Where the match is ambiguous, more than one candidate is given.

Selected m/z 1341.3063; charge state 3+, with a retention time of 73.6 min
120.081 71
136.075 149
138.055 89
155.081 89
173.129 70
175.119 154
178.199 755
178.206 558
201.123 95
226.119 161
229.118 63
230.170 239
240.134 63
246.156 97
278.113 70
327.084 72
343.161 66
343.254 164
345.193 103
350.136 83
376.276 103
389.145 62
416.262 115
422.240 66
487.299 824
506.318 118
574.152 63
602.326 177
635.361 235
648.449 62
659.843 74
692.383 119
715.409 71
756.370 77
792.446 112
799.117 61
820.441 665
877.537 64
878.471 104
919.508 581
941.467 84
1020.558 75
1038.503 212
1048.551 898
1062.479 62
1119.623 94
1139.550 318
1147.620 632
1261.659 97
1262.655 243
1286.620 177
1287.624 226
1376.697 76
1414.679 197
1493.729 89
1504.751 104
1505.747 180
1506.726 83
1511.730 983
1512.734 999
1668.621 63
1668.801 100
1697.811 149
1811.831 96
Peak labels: y1 +R at 175.119 | y2 +A at 246.156 | y4 +GL at 416.262 | y5 +A at 487.299 | y6 +D at 602.326 | y7 +L at 715.409 | y8 +Y at 878.471 | y9 +C[Carbamidomethyl] at 1038.503 | y10 +T at 1139.550 | y11 +F at 1286.620 | y13 +GA at 1414.679 | y14 +P at 1511.730 | y14^2 at 756.370 | y17 +DGQ at 1811.831 | b1 +[TMT6plex]-I at 343.254 | b2 +Y at 506.318 | b3 +E at 635.361 | b4 +G at 692.383 | b5 +Q at 820.441 | b6 +V at 919.508 | b7 +E at 1048.551 | b8 +V at 1147.620 | b9 +N[Deamidated] at 1262.655 | b11 +GG at 1376.697 | b13 +EY at 1668.801 | y14-18 at 1493.729 | y20-17^2 at 1062.479 | a5 at 792.446 | a7 at 1020.558 | a8 at 1119.623 | int(PG) at 155.081 | int(SI-28) at 173.129 | int(SI) at 201.123 | int(QP) at 226.119 | int(VE) at 229.118 | int(YN) at 278.113 | int(NVE) at 343.161 | int(YEG) at 350.136 | immonium F at 120.081 | immonium Y at 136.075 | intact tag at 230.170 | y11 M+1 at 1287.624 | y14 M+1 at 1512.734
Best match: [TMT6plex]-IYEGQVEVN[Deamidated]GGEYNVESIDGQPGAFTC[Carbamidomethyl]YLDAGLAR
Confidence: high, 85%
Could also be: none of these - very low, 15%
Modifications: a TMT 6/10/11-plex tag on the N-terminus, deamidation on N9 and carbamidomethylation on C27 | Chemical formula: C173[13C]4H266N43[15N]O61S | Monoisotopic mass: 4020.8890 Da | Share of listed intensity explained: 78% | Backbone bonds with an ion: 24 of 34 | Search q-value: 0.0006 | Taxon: Mus musculus | Neutral mass: 4020.897 Da

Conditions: The sample was sourced from Mus musculus. Recorded for this sample: run type: fraction series; material: liver; genotype: Hlcs floxed; time: 24 h fasted; tmt mix: eGFP-injected control and iCre-injected Hlcs liver knockout; fraction: 15. The peptides come from proteins digested with trypsin. Fragmentation was carried out by HCD, with Orbitrap Fusion Lumos as the instrument.